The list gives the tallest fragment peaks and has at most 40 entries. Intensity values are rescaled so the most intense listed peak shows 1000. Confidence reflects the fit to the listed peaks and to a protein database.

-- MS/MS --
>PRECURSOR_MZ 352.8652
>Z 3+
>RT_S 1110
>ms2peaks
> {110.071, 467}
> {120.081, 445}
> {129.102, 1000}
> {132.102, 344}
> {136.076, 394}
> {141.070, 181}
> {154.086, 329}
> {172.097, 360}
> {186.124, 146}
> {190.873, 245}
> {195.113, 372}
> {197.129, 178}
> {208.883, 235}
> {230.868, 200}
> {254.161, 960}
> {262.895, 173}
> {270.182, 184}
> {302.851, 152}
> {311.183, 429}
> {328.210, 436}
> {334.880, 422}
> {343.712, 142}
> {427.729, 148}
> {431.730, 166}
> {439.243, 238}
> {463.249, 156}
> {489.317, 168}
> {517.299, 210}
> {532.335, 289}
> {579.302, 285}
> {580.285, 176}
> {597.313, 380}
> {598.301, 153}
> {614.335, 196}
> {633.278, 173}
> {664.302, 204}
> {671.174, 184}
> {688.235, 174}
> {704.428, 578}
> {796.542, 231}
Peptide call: RPGQTGKEAL
Chance of being right: 0.99
Modified residues: none
Chemical formula: C44H77N15O15
Monoisotopic mass: 1055.5724 Da
Precursor error: +1.3 ppm
Cleavages seen: 7 of 9
Observed mass: 1055.574 Da
Order taken from the database: R1-P2, K7-E8
Fragment ions: 132.102 is y1; 254.161 is b2; 311.183 is b3; 427.729 is b8 2+; 439.243 is b4; 463.249 is b9 2+; 517.299 is y5; 579.302 is b6-H2O; 580.285 is b6-NH3; 597.313 is b6

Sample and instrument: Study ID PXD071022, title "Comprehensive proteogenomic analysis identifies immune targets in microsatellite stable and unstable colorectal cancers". Derived from Homo sapiens. No protease was used to prepare these peptides. Data were collected on Orbitrap Ascend.